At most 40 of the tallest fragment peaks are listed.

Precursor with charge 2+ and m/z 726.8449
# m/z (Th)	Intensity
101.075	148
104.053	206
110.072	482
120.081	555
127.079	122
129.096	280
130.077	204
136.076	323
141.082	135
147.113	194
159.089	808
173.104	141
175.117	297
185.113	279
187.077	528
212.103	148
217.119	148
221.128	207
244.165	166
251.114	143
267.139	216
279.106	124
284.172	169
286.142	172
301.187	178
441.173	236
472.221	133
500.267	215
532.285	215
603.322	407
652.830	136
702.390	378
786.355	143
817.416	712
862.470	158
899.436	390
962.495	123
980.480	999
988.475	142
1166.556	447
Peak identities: 159.089 = Imm-W | 110.072 = Imm-H | 899.436 = y7 | 441.173 = b4 | 147.113 = y1 | 284.172 = y2 | 786.355 = y6
Peptide candidates:
#1 DPNNILNDWSHK, probability 0.90
PTMs: none | Chemical formula: C63H93N19O21 | Bonds covered: 5 of 11 | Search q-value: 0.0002 | Protein match: 26S proteasome non-ATPase regulatory subunit 12 (PSMD12, F1NPQ0)

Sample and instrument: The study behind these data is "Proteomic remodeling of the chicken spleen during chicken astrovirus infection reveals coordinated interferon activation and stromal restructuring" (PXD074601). Taxon: Gallus gallus. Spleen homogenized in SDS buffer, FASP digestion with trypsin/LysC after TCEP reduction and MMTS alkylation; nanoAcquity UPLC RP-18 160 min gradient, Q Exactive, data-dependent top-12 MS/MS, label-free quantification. Recorded for this sample: strain: specific-pathogen-free White Leghorn; material: spleen; time: 4 days post-infection. The digestion used trypsin. MS instrument: Q Exactive.